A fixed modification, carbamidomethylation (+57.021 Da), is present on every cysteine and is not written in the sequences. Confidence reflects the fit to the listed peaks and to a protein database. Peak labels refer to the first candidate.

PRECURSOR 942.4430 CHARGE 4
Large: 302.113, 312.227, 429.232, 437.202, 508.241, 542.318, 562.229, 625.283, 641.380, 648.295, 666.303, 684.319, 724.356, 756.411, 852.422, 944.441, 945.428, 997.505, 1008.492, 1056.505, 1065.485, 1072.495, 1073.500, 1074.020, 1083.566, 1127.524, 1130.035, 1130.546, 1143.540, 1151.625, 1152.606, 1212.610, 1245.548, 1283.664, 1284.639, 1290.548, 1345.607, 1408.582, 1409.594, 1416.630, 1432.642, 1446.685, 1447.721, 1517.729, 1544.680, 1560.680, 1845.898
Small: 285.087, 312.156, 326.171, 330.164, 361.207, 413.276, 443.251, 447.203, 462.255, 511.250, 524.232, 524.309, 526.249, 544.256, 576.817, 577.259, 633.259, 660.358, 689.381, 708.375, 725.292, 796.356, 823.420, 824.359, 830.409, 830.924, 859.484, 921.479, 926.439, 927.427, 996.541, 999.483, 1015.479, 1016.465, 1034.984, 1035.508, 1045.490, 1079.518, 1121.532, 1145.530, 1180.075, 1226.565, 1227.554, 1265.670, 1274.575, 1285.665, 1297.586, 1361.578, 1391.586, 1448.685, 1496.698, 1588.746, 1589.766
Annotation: 312.156: internal ITD-H2O | 326.171: internal PLD | 330.164: internal ITD | 361.207: y3 | 429.232: internal ITDV | 437.202: b4-H2O | 447.203: internal PYW | 462.255: y4 | 508.241: b5-H2O | 526.249: b5 | 562.229: internal PYWD | 666.303: b7-H2O | 684.319: b7 | 689.381: y6 | 725.292: internal PYWDY | 824.359: internal PYWDYV | 830.409: y16^2+ | 859.484: y8 | 926.439: b9-H2O | 944.441: b9 | 996.541: y9 | 1073.500: y21^2+ | 1083.566: y10 | 1121.532: y22-NH3^2+ | 1130.035: y22^2+ | 1130.546: y22^2+ 13C | 1212.610: y11 | 1227.554: b11-H2O | 1245.548: b11 | 1265.670: y12-H2O | 1283.664: y12 | 1408.582: b12 | 1409.594: b12 13C | 1845.898: y18
Candidates:
  EPLDASAPYWDYVIGNEGEAAAYAESHGLNITDVK with an M+1 precursor (prob. 20%)
  EPLDASAPYWDYVIGN(+0.98)EGEAAAYAESHGLNITDVK (prob. 15%)
  none of these (prob. 65%)
Neutral mass: 3765.743 Da (M+1 peak)

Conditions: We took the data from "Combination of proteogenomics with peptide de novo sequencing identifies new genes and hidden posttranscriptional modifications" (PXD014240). The analysed material came from Sordaria macrospora. Experimental condition: strain: R19027 (wild type); genotype: wild type; genome: PRJNA391581; material: mycelium; time: 7 days; medium: BMM liquid medium; method: trypsin digestion, pH 8. The digestion used trypsin.